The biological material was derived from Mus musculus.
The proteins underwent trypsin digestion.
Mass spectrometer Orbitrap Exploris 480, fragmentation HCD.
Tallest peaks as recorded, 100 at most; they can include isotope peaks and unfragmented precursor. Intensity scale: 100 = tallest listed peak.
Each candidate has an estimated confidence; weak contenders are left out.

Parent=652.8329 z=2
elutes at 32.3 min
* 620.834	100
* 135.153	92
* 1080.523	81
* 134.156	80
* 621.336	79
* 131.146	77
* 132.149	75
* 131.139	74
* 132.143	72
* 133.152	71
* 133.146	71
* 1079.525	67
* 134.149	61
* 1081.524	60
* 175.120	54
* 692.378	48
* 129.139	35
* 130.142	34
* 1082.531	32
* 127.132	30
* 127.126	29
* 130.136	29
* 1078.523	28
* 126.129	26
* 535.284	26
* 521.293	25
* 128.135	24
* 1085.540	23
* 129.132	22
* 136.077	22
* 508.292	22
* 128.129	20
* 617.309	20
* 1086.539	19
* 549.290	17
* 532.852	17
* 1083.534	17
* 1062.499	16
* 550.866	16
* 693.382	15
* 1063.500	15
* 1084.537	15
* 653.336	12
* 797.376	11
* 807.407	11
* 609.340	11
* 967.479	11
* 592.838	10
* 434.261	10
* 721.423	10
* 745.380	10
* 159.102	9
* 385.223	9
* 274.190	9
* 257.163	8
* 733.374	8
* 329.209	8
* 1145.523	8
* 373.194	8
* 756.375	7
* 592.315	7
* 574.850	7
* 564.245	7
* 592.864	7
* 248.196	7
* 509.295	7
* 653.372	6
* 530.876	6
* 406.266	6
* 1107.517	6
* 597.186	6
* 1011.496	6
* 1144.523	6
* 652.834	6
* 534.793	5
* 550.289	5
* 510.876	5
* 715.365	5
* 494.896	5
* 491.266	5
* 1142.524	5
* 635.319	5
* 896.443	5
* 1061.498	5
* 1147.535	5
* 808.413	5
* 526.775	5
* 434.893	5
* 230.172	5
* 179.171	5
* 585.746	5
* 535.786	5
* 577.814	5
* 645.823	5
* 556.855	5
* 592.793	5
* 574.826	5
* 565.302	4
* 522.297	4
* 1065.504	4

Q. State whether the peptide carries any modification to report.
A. Yes. Modification entry: a TMTpro tag on the N-terminus and oxidation on M3.

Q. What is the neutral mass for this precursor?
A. With 1.00728 as the proton mass, (m/z − 1.00728) × 2 = 1303.651 Da.

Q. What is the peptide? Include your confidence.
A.
- [TMTpro]-EDM[Oxidation]TYAVR (confident, 99%)

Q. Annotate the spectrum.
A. 620.834 parent-CH4SO^2, 135.153 reporter, 134.156 reporter, 621.336 parent-CH4SO^2+i, 131.146 reporter, 132.149 reporter, 131.139 reporter, 132.143 reporter, 133.152 reporter, 133.146 reporter, 134.149 reporter, 175.120 y(1), 692.378 y(6)-CH4SO, 129.139 reporter, 130.142 reporter, 127.132 reporter, 127.126 reporter, 130.136 reporter, 126.129 reporter, 521.293 a(2), 128.135 reporter, 129.132 reporter, 136.077 imm. Y, 508.292 y(4), 128.129 reporter, 549.290 b(2), 693.382 y(6)-CH4SO+i, 797.376 b(4), 807.407 y(7)-CH4SO, 609.340 y(5), 967.479 b(6)-CH4SO, 434.261 b(1), 274.190 y(2), 257.163 y(2)-NH3, 733.374 b(4)-CH4SO, 756.375 y(6), 592.315 y(5)-NH3, 509.295 y(4)+i, 406.266 a(1), 652.834 parent^2, 550.289 b(2)+i, 491.266 y(4)-NH3, 896.443 b(5)-CH4SO, 808.413 y(7)-CH4SO+i, 522.297 a(2)+i

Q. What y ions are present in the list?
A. y1, y2, y4, y5 and y6.

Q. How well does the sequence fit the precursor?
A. We calculate m/z 652.8274, so the error is +8.4 ppm.